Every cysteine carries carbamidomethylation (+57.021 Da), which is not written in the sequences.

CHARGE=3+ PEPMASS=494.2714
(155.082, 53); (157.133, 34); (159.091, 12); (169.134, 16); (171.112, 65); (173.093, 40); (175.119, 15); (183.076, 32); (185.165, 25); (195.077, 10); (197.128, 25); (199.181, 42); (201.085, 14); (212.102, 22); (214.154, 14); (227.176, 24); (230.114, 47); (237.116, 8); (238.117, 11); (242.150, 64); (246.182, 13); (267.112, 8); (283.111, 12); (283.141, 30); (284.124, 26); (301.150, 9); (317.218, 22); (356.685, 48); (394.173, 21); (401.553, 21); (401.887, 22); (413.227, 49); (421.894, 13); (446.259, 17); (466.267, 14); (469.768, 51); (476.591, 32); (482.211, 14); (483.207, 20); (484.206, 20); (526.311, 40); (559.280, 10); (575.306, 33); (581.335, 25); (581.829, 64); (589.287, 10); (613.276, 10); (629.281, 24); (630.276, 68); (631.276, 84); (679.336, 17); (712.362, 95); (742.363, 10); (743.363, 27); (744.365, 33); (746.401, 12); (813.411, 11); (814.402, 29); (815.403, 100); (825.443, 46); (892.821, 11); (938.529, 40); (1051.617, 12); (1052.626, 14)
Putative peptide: EATQILIHEEGIK
ID confidence: almost certain
Mods: none; Chemical formula: C65H109N17O22; Calculated monoisotopic mass: 1479.7933 Da; Precursor mass error: -0.6 ppm; Protein match: Ferredoxin oxidoreductase alpha subunit (forA1, O67254); Protein positions: 305-317; Precursor neutral mass: 1479.792 Da
Peaks accounted for:
(155.082, 53) [none]; (157.133, 34) [none]; (159.091, 12) [none]; (169.134, 16) [none]; (171.112, 65) [none]; (173.093, 40) [a(2)]; (175.119, 15) [none]; (183.076, 32) [b(2)-H2O]; (185.165, 25) [none]; (195.077, 10) [none]; (197.128, 25) [none]; (199.181, 42) [none]; (201.085, 14) [b(2)]; (212.102, 22) [none]; (214.154, 14) [none]; (227.176, 24) [none]; (230.114, 47) [none]; (237.116, 8) [none]; (238.117, 11) [none]; (242.150, 64) [none]; (246.182, 13) [none]; (267.112, 8) [none]; (283.111, 12) [none]; (283.141, 30) [int ATQ-H2O]; (284.124, 26) [b(3)-H2O]; (301.150, 9) [int ATQ]; (317.218, 22) [y(3)]; (356.685, 48) [y(6)++]; (394.173, 21) [none]; (401.553, 21) [none]; (401.887, 22) [none]; (413.227, 49) [y(7)++]; (421.894, 13) [none]; (446.259, 17) [y(4)]; (466.267, 14) [none]; (469.768, 51) [y(8)++]; (476.591, 32) [none]; (482.211, 14) [none]; (483.207, 20) [none]; (484.206, 20) [none]; (526.311, 40) [y(9)++]; (559.280, 10) [none]; (575.306, 33) [y(5)]; (581.335, 25) [y(10)-H2O++]; (581.829, 64) [y(10)-NH3++]; (589.287, 10) [none]; (613.276, 10) [none]; (629.281, 24) [none]; (630.276, 68) [none]; (631.276, 84) [none]; (679.336, 17) [none]; (712.362, 95) [y(6)]; (742.363, 10) [none]; (743.363, 27) [none]; (744.365, 33) [none]; (746.401, 12) [none]; (813.411, 11) [none]; (814.402, 29) [none]; (815.403, 100) [none]; (825.443, 46) [y(7)]; (892.821, 11) [none]; (938.529, 40) [y(8)]; (1051.617, 12) [y(9)]; (1052.626, 14) [y(9) isotope]

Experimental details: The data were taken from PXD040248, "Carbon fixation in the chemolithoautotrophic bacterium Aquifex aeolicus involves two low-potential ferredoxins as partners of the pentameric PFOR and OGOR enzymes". The sample was sourced from Aquifex aeolicus. Recorded for this sample: strain: VF5; material: cells; medium: SME mineral medium with H2/CO2 and thiosulfate; time: late exponential phase; extract: soluble fraction. Proteolysis: trypsin. Acquisition details: instrument Q Exactive, fragmentation HCD.